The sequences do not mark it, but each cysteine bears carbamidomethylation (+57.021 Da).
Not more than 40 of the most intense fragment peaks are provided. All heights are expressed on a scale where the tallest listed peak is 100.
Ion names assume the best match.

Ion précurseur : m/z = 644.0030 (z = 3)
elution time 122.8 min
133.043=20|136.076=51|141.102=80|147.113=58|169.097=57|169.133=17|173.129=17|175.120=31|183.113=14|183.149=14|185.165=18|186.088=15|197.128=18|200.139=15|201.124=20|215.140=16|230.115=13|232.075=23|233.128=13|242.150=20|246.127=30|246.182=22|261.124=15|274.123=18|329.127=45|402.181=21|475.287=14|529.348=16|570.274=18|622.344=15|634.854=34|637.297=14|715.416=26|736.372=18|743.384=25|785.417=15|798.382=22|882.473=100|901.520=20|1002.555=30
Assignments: 147.11 y1 +K, 246.18 y2 +V, 475.29 y4 +TQ, 785.42 y6 +YF, 882.47 y7 +P, 169.10 b2 +PA, 329.13 b3 +C, 570.27 b5 +LQ, 798.38 b7 +VE, 736.37 y12-NH3++, 141.10 a2, 230.12 int(TQ), 232.08 int(AC), 233.13 int(PY-CO), 242.15 int(LQ), 246.13 int(CL-CO), 261.12 int(PY), 274.12 int(CL), 402.18 int(CLQ), 637.30 int(PYFTQ), 133.04 immonium C(cam), 136.08 immonium Y
Assignment: PACLQVELHPYFTQVK
How sure: secure
Modified residues: only the fixed ones
Formula: C89H136N22O24S
Theoretical neutral mass: 1928.9819 Da
Intensity explained: 66%
Backbone bonds with an ion: 9 of 15
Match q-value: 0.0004
Organism: Caenorhabditis elegans
Observed mass: 1928.987 Da
Residues whose order the peaks leave open: P1-A2, L4-Q5, V6-E7, L8-H9, Y11-F12, T13-Q14

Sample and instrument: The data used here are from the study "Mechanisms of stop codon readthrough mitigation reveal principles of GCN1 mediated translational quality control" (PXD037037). The study's record names Caenorhabditis elegans and Homo sapiens. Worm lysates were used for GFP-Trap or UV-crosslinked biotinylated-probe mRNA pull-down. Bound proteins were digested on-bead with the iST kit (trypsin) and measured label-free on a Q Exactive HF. Digest: trypsin. Run on Q Exactive HF, fragmented with HCD.